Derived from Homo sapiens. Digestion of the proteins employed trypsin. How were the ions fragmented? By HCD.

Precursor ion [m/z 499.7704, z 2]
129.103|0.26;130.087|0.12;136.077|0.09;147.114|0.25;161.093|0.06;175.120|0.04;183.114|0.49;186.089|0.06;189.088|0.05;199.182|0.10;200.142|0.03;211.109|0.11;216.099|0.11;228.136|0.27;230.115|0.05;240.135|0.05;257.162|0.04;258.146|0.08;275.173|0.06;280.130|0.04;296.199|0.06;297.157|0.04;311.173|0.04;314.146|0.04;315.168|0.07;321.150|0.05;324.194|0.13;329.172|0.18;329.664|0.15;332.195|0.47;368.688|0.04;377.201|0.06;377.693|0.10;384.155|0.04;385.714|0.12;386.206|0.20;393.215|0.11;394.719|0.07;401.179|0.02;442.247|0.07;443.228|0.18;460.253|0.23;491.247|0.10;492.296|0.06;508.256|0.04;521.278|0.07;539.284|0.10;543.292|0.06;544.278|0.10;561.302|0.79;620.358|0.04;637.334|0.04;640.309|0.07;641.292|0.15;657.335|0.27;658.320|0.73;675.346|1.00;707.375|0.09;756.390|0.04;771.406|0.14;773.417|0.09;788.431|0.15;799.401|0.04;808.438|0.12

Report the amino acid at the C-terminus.
Lysine (K)

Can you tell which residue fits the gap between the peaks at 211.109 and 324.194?
Subtraction gives 113.085, which matches the residue mass of leucine or isoleucine (L/I) (113.084).

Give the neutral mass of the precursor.
Neutral mass = 2 × (m/z − 1.00728) = 997.526 Da.

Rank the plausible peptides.
* [Gln->pyro-Glu]-QVLNTQGQK (confidence 99%)

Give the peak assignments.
[(147.11, "y(1)"), (275.17, "y(2)"), (332.20, "y(3)"), (460.25, "y(4)"), (561.30, "y(5)"), (675.35, "y(6)"), (788.43, "y(7)"), (394.72, "y(7) 2+"), (211.11, "b(2)"), (324.19, "b(3)"), (539.28, "b(5)"), (129.10, "y(1)-H2O"), (130.09, "y(1)-NH3"), (257.16, "y(2)-H2O"), (258.15, "y(2)-NH3"), (315.17, "y(3)-NH3"), (442.25, "y(4)-H2O"), (443.23, "y(4)-NH3"), (543.29, "y(5)-H2O"), (544.28, "y(5)-NH3"), (657.34, "y(6)-H2O"), (658.32, "y(6)-NH3"), (329.17, "y(6)-H2O 2+"), (329.66, "y(6)-NH3 2+"), (771.41, "y(7)-NH3"), (385.71, "y(7)-H2O 2+"), (386.21, "y(7)-NH3 2+"), (521.28, "b(5)-H2O"), (183.11, "a(2)"), (296.20, "a(3)"), (186.09, "int QG"), (200.14, "int LN-CO"), (216.10, "int NT"), (228.14, "int LN"), (230.12, "int TQ"), (314.15, "int QGQ"), (401.18, "int NTQG")]

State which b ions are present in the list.
b2, b3 and b5.

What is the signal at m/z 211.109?
m/z 211.109: b(2), the first 2 residues (QV), charge 1+.